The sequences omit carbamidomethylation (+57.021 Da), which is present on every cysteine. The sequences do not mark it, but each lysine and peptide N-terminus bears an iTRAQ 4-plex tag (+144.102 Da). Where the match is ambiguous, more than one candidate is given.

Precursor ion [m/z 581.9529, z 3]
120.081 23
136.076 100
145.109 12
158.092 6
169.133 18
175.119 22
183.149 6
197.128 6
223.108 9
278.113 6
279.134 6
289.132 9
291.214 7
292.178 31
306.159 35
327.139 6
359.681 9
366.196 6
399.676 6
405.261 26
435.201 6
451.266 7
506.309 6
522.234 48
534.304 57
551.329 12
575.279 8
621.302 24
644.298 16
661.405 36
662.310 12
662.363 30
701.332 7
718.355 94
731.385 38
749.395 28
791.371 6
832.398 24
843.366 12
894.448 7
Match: FIEQSYNPVSEMR
Confidence in the match: 99%
Could also be: none close
Formula: C74[13C]3H118N19[15N]O24S
Mass error: -2.9 ppm
Share of listed intensity explained: 81%
Bond coverage: 12 of 12
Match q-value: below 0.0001
Protein's organism: Mus musculus
Identified fragments:
- Y immonium, 136.076
- y6, 718.355
- b3, 534.304
- y4, 522.234
- b5-H2O, 731.385
- y2, 306.159
- b1, 292.178
- b4, 662.363
- b5, 749.395
- b2, 405.261
- y5, 621.302
- y7, 832.398
- F immonium, 120.081
- y1, 175.119
- int PV-CO, 169.133
- intact tag, 145.109
- y2-NH3, 289.132
- y6++, 359.681
- y6-NH3, 701.332
- b6-H2O, 894.448
- y1-NH3, 158.092
- a3, 506.309
- int PV, 197.128
- y3, 435.201
- int YN, 278.113

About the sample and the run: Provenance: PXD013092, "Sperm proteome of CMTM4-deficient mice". Material from Mus musculus was analysed. Conditions of this sample: material: sperm; itraq mix: Cmtm4 knockout and wild type. The digesting enzyme was trypsin. Note that the instrument was Q Exactive.